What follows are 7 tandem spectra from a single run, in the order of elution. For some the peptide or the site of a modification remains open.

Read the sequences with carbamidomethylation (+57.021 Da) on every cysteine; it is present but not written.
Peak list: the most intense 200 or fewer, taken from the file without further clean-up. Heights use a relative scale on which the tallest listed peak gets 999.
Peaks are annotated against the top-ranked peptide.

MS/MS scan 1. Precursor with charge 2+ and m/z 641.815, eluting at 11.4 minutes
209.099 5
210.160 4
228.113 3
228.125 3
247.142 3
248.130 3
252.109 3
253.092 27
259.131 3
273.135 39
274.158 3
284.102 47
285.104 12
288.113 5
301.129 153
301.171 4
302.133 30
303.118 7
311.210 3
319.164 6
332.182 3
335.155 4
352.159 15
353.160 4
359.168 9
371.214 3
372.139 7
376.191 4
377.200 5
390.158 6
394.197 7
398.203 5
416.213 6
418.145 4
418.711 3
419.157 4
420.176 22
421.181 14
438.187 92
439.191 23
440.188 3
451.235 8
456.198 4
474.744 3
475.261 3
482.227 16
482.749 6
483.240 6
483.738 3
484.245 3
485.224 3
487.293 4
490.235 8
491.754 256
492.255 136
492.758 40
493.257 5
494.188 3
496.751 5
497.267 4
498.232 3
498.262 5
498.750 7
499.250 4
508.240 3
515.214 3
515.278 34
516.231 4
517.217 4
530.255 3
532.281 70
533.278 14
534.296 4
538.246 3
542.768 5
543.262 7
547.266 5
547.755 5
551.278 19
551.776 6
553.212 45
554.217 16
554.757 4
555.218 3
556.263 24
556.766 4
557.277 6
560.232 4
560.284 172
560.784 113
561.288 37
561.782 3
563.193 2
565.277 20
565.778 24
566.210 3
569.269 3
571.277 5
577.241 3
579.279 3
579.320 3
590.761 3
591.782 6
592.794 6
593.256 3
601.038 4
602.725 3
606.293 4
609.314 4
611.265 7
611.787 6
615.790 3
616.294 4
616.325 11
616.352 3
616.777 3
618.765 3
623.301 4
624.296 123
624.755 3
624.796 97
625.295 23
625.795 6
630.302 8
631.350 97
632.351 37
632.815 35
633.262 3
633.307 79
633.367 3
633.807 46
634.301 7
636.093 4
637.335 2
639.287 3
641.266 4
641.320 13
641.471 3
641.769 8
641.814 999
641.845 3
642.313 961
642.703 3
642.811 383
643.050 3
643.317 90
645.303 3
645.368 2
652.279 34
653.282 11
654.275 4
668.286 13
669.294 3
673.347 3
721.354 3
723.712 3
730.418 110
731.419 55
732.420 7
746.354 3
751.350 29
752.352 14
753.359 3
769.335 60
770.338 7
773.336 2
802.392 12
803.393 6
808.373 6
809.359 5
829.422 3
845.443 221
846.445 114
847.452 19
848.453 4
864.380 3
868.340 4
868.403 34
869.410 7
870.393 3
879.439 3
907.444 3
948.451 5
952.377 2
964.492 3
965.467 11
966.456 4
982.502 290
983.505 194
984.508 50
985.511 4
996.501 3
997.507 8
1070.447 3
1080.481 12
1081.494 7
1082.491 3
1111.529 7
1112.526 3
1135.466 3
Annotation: 253.092 = internal-HD | 273.135 = a2 | 301.129 = b2 | 302.133 = b2 iso1 | 352.159 = internal-HDV | 353.160 = internal-HDV iso1 | 359.168 = y3-NH3 | 376.191 = y3 | 420.176 = b3-H2O | 438.187 = b3 | 439.191 = b3 iso1 | 475.261 = y4 | 482.749 = y9-H2O 2+ | 483.240 = y9-NH3 2+ | 483.738 = y9-NH3 2+ iso1 | 491.754 = y9 2+ | 492.255 = y9 2+ iso1 | 492.758 = y9 2+ iso2 | 493.257 = y9 2+ iso3 | 532.281 = y5 | 551.278 = y10-H2O 2+ | 551.776 = y10-H2O 2+ iso1 | 553.212 = b4 | 554.217 = b4 iso1 | 554.757 = b10 2+ | 555.218 = b4 iso2 | 560.284 = y10 2+ | 560.784 = y10 2+ iso1 | 561.288 = y10 2+ iso2 | 631.350 = y6 | 632.351 = y6 iso1 | 632.815 = p-H2O 2+ | 633.307 = p-NH3 2+ | 633.807 = p-NH3 2+ iso1 | 641.814 = p 2+ | 642.313 = p 2+ iso1 | 642.811 = p 2+ iso2 | 643.317 = p 2+ iso3 | 652.279 = b5 | 653.282 = b5 iso1 | 730.418 = y7 | 731.419 = y7 iso1 | 732.420 = y7 iso2 | 751.350 = b6 | 752.352 = b6 iso1 | 753.359 = b6 iso2 | 808.373 = b7 | 845.443 = y8 | 846.445 = y8 iso1 | 847.452 = y8 iso2 | 848.453 = y8 iso3 | 879.439 = a8 | 907.444 = b8 | 964.492 = y9-H2O | 965.467 = y9-NH3 | 982.502 = y9 | 983.505 = y9 iso1 | 984.508 = y9 iso2 | 985.511 = y9 iso3
Potential peptides:
#1 YHHDVVGVNSR, probability 99%
Further peaks fit a co-eluting peptide: TADKVTGEYNGK (2+), giving 416.213 = b4 | 515.278 = b5 | 616.325 = b6 | 673.347 = b7 | 802.392 = b8

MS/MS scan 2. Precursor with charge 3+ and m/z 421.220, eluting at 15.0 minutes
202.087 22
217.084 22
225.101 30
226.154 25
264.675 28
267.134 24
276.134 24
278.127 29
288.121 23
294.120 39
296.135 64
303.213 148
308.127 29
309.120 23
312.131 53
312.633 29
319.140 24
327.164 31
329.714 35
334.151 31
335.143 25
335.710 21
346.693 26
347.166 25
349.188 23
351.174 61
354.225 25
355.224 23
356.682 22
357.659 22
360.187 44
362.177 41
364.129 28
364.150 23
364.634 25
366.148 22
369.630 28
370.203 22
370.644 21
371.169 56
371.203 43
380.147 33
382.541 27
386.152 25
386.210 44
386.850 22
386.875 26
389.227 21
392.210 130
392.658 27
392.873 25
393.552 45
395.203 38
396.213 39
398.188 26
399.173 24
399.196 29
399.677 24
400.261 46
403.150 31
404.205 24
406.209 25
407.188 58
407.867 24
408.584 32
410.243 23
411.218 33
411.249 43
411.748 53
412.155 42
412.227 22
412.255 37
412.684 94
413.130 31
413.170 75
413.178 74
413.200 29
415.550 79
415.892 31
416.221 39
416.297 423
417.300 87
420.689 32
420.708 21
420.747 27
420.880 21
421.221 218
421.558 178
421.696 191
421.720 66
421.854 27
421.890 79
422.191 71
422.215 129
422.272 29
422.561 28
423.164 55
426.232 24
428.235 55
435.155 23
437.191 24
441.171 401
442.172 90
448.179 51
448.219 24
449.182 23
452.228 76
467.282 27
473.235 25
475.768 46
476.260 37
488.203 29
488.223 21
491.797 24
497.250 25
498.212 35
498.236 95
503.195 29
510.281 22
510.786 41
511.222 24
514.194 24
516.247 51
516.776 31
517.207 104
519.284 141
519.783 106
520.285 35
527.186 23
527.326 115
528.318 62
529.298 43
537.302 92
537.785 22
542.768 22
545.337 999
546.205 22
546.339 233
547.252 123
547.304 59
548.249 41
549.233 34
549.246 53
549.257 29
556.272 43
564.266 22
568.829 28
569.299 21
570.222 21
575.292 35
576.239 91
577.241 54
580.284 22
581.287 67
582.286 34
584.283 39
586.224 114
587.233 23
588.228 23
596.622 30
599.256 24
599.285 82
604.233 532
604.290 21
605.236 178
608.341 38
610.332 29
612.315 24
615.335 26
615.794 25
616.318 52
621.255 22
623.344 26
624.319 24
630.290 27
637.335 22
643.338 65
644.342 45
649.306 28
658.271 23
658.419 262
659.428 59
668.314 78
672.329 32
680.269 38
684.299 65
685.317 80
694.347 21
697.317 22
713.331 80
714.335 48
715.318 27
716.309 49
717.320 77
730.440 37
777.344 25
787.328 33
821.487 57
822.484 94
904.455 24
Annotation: 225.101 = b2 | 294.120 = b3-H2O | 303.213 = y2 | 312.131 = b3 | 329.714 = y5 2+ | 380.147 = internal-SEY | 392.210 = y9 3+ | 411.249 = y6 2+ | 413.178 = a4 | 415.550 = p-NH3 3+ | 416.297 = y3 | 417.300 = y3 iso1 | 421.221 = p 3+ | 421.558 = p 3+ iso1 | 423.164 = b4-H2O | 441.171 = b4 | 442.172 = b4 iso1 | 475.768 = y7 2+ | 510.281 = y8-H2O 2+ | 517.207 = internal-HSEY | 519.284 = y8 2+ | 519.783 = y8 2+ iso1 | 520.285 = y8 2+ iso2 | 527.326 = y4-H2O | 528.318 = y4-NH3 | 545.337 = y4 | 546.339 = y4 iso1 | 576.239 = a5 | 577.241 = a5 iso1 | 586.224 = b5-H2O | 587.233 = b5-H2O iso1 | 604.233 = b5 | 605.236 = b5 iso1 | 658.419 = y5 | 659.428 = y5 iso1 | 717.320 = b6 | 821.487 = y6
Potential peptides:
#1 SHSEYIELKR, probability 99%

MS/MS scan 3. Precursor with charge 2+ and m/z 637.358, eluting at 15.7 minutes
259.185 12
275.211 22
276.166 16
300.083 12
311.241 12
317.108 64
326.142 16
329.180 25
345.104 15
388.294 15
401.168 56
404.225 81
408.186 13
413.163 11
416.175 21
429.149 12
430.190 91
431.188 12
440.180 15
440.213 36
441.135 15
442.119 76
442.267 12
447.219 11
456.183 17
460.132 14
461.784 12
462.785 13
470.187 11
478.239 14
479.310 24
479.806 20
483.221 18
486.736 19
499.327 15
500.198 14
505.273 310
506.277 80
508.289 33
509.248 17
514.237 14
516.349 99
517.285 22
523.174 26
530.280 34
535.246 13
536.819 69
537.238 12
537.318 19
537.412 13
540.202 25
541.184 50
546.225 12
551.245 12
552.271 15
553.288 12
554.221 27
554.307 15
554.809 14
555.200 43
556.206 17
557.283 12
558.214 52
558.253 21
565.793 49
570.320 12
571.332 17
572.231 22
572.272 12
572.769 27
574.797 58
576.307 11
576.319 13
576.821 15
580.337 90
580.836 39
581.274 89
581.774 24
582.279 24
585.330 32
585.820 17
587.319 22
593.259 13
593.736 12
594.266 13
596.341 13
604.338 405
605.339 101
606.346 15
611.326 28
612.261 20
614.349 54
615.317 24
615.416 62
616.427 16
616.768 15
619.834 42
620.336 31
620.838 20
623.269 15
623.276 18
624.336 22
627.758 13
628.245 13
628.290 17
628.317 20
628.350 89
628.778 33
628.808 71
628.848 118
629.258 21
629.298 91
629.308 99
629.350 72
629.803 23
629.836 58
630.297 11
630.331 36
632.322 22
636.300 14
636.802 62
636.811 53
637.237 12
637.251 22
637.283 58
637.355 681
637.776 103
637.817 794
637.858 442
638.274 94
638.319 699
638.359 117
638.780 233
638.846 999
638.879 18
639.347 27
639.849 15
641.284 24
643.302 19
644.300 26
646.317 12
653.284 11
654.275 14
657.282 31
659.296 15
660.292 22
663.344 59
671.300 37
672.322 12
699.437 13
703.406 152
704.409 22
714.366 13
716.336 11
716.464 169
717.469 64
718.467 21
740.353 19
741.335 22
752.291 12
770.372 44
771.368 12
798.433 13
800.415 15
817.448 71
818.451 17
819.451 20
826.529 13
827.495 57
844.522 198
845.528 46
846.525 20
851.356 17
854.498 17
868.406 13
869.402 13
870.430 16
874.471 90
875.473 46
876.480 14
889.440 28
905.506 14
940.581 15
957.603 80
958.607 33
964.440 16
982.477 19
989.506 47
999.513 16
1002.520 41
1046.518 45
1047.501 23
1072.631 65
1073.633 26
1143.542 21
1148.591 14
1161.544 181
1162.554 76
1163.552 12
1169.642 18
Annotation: 300.083 = b3-NH3 | 317.108 = b3 | 329.180 = internal-QTV | 388.294 = y3 | 413.163 = b4-NH3 | 430.190 = b4 | 442.267 = internal-LQTV | 479.310 = y8 2+ | 499.327 = y4-NH3 | 516.349 = y4 | 536.819 = y9 2+ | 537.318 = y9 2+ iso1 | 558.253 = b5 | 571.332 = y10-H2O 2+ | 580.337 = y10 2+ | 580.836 = y10 2+ iso1 | 615.416 = y5 | 628.350 = p-H2O 2+ | 628.848 = p-NH3 2+ | 637.355 = p 2+ | 637.858 = p 2+ iso1 | 638.359 = p 2+ iso2 | 641.284 = b6-H2O | 659.296 = b6 | 699.437 = y6-NH3 | 716.464 = y6 | 717.469 = y6 iso1 | 718.467 = y6 iso2 | 740.353 = b7-H2O | 741.335 = b7-NH3 | 827.495 = y7-NH3 | 844.522 = y7 | 845.528 = y7 iso1 | 846.525 = y7 iso2 | 868.406 = b8-H2O | 869.402 = b8-NH3 | 940.581 = y8-NH3 | 957.603 = y8 | 958.607 = y8 iso1 | 982.477 = b9-NH3 | 999.513 = b9 | 1072.631 = y9 | 1073.633 = y9 iso1
Potential peptides:
#1 NSDLQTVQIKK, probability 99%

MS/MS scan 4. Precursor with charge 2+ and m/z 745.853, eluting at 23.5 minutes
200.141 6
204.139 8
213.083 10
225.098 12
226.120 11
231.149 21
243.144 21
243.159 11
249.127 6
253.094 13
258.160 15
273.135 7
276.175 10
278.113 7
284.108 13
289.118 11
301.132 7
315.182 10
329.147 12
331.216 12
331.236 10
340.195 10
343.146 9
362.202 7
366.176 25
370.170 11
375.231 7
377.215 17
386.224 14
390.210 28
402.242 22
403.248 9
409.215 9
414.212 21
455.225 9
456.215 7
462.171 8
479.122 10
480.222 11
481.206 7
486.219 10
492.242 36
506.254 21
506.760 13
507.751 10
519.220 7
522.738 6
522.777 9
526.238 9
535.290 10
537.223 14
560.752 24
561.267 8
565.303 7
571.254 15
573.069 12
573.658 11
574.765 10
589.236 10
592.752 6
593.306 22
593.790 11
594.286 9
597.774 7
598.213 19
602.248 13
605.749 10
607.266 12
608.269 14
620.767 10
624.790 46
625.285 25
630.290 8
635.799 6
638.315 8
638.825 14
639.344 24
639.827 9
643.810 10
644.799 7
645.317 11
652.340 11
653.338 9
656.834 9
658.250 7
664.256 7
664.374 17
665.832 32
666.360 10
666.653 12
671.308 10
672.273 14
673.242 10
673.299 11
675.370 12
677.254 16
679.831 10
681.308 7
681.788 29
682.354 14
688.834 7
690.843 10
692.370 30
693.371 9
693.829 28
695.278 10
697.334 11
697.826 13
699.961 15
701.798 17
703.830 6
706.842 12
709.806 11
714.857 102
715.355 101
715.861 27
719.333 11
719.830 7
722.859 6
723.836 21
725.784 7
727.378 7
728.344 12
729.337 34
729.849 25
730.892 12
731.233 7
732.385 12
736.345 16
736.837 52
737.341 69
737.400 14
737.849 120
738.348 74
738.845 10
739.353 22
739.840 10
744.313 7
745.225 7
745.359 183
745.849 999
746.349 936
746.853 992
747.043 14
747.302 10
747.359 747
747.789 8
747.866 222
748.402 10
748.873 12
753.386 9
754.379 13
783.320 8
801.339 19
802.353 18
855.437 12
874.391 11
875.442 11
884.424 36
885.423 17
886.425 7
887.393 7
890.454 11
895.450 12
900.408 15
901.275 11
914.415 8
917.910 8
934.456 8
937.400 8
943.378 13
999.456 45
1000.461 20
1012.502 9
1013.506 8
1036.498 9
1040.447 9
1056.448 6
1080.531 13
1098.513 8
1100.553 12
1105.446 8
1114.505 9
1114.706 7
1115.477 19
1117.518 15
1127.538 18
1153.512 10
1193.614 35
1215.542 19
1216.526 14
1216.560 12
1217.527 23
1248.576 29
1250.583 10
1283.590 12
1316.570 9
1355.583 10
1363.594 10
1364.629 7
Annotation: 226.120 = b2-NH3 | 243.144 = b2 | 340.195 = b3 | 375.231 = y3 | 455.225 = b4 | 624.790 = y10 2+ | 639.344 = y5 | 679.831 = y11-H2O 2+ | 688.834 = y11 2+ | 737.341 = p-NH3 2+ | 737.849 = p-NH3 2+ iso1 | 738.348 = p-NH3 2+ iso2 | 738.845 = p-NH3 2+ iso3 | 1036.498 = y8 | 1248.576 = y10
Potential peptides:
#1 NKPDFYSYTVEK, probability 35%
#2 KFTNDMTSYNIR isolated at M+1, probability 10%

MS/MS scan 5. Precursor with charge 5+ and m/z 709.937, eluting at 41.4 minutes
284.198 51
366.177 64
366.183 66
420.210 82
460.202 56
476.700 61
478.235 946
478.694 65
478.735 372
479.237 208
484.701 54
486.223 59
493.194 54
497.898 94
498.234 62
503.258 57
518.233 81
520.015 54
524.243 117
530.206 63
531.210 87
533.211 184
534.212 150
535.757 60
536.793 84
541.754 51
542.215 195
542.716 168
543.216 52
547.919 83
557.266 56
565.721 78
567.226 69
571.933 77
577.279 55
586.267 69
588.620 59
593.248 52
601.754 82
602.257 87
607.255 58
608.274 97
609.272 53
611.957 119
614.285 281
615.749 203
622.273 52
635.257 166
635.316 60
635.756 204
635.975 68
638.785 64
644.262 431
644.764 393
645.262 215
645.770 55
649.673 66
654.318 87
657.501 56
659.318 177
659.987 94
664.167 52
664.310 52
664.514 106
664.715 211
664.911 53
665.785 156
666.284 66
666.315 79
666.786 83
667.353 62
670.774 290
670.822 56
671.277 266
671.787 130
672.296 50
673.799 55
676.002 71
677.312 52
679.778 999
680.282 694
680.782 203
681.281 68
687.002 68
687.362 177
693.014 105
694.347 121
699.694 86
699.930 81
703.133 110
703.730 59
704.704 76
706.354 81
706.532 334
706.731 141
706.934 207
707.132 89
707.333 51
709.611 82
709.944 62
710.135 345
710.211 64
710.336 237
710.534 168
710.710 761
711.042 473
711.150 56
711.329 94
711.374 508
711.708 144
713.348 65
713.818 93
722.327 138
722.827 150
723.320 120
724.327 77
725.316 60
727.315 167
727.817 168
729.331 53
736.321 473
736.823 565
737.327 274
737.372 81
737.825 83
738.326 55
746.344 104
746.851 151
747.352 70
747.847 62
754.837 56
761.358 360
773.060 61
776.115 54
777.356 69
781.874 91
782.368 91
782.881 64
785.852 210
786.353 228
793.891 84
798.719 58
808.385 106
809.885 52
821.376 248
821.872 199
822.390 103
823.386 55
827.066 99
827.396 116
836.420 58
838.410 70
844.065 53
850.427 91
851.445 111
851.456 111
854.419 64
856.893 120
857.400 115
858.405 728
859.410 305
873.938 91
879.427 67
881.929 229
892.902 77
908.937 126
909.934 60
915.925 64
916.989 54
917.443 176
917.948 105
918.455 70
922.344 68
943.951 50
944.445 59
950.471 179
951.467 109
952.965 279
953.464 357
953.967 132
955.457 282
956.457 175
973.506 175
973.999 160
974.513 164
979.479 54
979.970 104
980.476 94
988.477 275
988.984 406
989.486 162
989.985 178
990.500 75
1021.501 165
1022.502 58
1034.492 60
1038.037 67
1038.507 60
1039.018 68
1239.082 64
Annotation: 284.198 = internal-AIV | 366.177 = b3 | 420.210 = y4 | 478.235 = y9 2+ | 478.735 = y9 2+ iso1 | 479.237 = y9 2+ iso2 | 484.701 = b8 2+ | 497.898 = y14 3+ | 498.234 = y14 3+ iso1 | 524.243 = b14 3+ | 533.211 = b9-H2O 2+ | 542.215 = b9 2+ | 542.716 = b9 2+ iso1 | 543.216 = b9 2+ iso2 | 547.919 = b15 3+ | 557.266 = y5 | 586.267 = b5 | 611.957 = y18 3+ | 614.285 = y6 | 615.749 = b10 2+ | 635.257 = b11-H2O 2+ | 635.756 = b11-NH3 2+ | 644.262 = b11 2+ | 644.764 = b11 2+ iso1 | 645.262 = b11 2+ iso2 | 645.770 = b11 2+ iso3 | 659.318 = y20 3+ | 664.310 = y32 5+ | 664.514 = y32 5+ iso1 | 664.715 = y32 5+ iso2 | 664.911 = y32 5+ iso3 | 670.774 = b12-H2O 2+ | 671.277 = b12-H2O 2+ iso1 | 679.778 = b12 2+ | 680.282 = b12 2+ iso1 | 680.782 = b12 2+ iso2 | 681.281 = b12 2+ iso3 | 706.532 = p-NH3 5+ | 706.731 = p-NH3 5+ iso1 | 706.934 = p-NH3 5+ iso2 | 707.132 = p-NH3 5+ iso3 | 727.315 = b13-H2O 2+ | 727.817 = b13-NH3 2+ | 736.321 = b13 2+ | 736.823 = b13 2+ iso1 | 737.327 = b13 2+ iso2 | 737.825 = b13 2+ iso3 | 746.344 = y14 2+ | 746.851 = y14 2+ iso1 | 747.352 = y14 2+ iso2 | 747.847 = y14 2+ iso3 | 761.358 = y7 | 777.356 = b14-NH3 2+ | 781.874 = y15 2+ | 785.852 = b14 2+ | 786.353 = b14 2+ iso1 | 821.376 = b15 2+ | 821.872 = b15 2+ iso1 | 838.410 = y16 2+ | 856.893 = b16 2+ | 857.400 = b16 2+ iso1 | 858.405 = y8 | 859.410 = y8 iso1 | 881.929 = y17 2+ | 908.937 = y18-NH3 2+ | 917.443 = y18 2+ | 917.948 = y18 2+ iso1 | 918.455 = y18 2+ iso2 | 943.951 = y19-H2O 2+ | 952.965 = y19 2+ | 953.464 = y19 2+ iso1 | 953.967 = y19 2+ iso2 | 955.457 = y9 | 956.457 = y9 iso1 | 979.479 = y20-H2O 2+ | 979.970 = y20-NH3 2+ | 980.476 = y20-NH3 2+ iso1 | 988.477 = y20 2+ | 988.984 = y20 2+ iso1 | 989.486 = y20 2+ iso2 | 989.985 = y20 2+ iso3 | 1038.037 = y21 2+ | 1239.082 = b24 2+
Potential peptides:
#1 EVHGYHMNDFGAIVAAASLAHDIGNPPFGHSGEK, probability 99%
Source protein: DGTPase (dgt, A0AAC9CY04)

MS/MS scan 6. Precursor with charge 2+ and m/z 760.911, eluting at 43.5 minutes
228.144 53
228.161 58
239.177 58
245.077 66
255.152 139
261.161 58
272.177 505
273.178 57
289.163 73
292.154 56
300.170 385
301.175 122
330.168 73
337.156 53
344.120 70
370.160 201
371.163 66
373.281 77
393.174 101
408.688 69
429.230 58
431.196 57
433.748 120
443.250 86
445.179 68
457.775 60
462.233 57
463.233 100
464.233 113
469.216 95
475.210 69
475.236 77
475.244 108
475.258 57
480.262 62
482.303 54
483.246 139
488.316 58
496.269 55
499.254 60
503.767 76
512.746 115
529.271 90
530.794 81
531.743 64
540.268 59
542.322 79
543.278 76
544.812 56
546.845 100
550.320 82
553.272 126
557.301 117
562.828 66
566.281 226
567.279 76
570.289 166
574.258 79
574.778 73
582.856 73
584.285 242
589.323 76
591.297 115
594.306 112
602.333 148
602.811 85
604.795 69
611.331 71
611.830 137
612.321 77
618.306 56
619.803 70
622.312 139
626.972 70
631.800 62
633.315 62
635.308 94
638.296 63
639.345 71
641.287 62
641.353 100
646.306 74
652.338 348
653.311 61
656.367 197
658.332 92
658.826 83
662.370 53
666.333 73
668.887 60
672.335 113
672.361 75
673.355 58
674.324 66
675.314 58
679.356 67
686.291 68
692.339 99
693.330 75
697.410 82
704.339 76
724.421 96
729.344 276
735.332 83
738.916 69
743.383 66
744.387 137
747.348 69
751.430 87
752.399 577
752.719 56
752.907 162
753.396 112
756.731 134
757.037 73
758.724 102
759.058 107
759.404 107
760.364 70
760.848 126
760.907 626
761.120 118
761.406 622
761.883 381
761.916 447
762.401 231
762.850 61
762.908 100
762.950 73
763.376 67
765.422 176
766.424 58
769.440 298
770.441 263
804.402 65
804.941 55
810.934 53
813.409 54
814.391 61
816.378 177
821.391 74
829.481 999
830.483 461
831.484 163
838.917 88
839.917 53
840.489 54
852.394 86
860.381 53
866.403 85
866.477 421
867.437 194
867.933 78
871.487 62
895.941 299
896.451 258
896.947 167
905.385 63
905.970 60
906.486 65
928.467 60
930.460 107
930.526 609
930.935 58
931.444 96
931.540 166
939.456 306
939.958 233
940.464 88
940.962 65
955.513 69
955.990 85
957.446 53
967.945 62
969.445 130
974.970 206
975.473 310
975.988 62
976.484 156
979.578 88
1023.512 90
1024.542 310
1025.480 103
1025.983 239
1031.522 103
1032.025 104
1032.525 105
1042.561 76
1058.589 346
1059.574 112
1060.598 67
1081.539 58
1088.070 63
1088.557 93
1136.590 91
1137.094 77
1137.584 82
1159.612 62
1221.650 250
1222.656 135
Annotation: 272.177 = a2 | 273.178 = a2 iso1 | 300.170 = b2 | 301.175 = b2 iso1 | 373.281 = y3 | 393.174 = internal-YQT | 463.233 = b3 | 574.258 = b4-NH3 | 591.297 = b4 | 602.811 = y10-NH3 2+ | 611.331 = y10 2+ | 674.324 = b5-H2O | 675.314 = b5-NH3 | 692.339 = b5 | 752.399 = p-NH3 2+ | 752.907 = p-NH3 2+ iso1 | 760.907 = p 2+ | 761.406 = p 2+ iso1 | 829.481 = y7 | 830.483 = y7 iso1 | 831.484 = y7 iso2 | 930.526 = y8 | 1058.589 = y9 | 1221.650 = y10 | 1222.656 = y10 iso1
Potential peptides:
#1 WLYQTPMDILIK, probability 90%

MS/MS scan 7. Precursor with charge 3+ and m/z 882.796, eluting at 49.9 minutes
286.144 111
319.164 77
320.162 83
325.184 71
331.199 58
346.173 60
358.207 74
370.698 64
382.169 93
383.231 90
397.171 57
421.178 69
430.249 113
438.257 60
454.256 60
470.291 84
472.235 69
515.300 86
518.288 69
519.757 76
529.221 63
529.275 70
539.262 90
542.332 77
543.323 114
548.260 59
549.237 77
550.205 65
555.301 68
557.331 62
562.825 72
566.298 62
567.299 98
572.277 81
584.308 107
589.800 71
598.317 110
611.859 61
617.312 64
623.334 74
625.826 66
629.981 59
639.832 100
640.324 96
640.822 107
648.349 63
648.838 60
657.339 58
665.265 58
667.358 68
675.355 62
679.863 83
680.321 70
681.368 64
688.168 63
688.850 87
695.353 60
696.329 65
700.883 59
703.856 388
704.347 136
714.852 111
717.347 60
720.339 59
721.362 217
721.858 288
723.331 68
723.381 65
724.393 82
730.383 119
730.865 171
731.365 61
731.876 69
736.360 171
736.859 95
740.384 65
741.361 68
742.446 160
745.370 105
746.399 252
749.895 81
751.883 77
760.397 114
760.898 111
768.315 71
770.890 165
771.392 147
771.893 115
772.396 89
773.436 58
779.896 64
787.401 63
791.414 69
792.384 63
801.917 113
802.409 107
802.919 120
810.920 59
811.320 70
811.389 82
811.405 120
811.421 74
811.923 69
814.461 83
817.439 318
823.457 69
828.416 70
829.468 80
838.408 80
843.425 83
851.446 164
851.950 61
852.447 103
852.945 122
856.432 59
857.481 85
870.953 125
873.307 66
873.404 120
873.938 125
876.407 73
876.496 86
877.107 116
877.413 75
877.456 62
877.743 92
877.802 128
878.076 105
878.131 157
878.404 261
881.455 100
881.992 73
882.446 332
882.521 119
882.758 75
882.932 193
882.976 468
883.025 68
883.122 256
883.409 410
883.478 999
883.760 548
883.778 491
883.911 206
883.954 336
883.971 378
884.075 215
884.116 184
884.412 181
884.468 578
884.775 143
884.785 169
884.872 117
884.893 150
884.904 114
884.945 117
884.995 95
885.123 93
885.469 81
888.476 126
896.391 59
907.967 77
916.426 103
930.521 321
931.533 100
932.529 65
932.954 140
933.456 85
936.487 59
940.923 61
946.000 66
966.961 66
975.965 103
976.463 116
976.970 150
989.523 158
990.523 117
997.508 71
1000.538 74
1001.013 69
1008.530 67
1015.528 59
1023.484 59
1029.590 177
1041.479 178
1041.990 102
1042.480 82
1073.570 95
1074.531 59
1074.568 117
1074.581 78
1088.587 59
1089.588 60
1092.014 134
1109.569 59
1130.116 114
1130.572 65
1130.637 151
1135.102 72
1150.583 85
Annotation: 346.173 = b3 | 518.288 = y5 | 589.800 = b11-NH3 2+ | 598.317 = b11 2+ | 721.362 = b13-H2O 2+ | 721.858 = b13-NH3 2+ | 746.399 = y7 | 770.890 = b14-H2O 2+ | 771.392 = b14-H2O 2+ iso1 | 771.893 = b14-H2O 2+ iso2 | 772.396 = b14-H2O 2+ iso3 | 779.896 = b14 2+ | 817.439 = y8 | 870.953 = b16-H2O 2+ | 888.476 = y9 | 989.523 = y10 | 990.523 = y10 iso1 | 1008.530 = y19 2+ | 1088.587 = y11 | 1089.588 = y11 iso1
Potential peptides:
#1 TMLDVAHLNLSYTVVTAAIDGQVSK, probability 90%

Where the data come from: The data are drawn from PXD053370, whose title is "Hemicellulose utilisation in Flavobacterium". The specimen is from Flavobacterium sp. F52. Experimental condition: strain: DSM2064 (UW101); material: whole cells; medium: minimal A medium with glucose. Proteins were subjected to digestion with trypsin. Instrument: Orbitrap Fusion.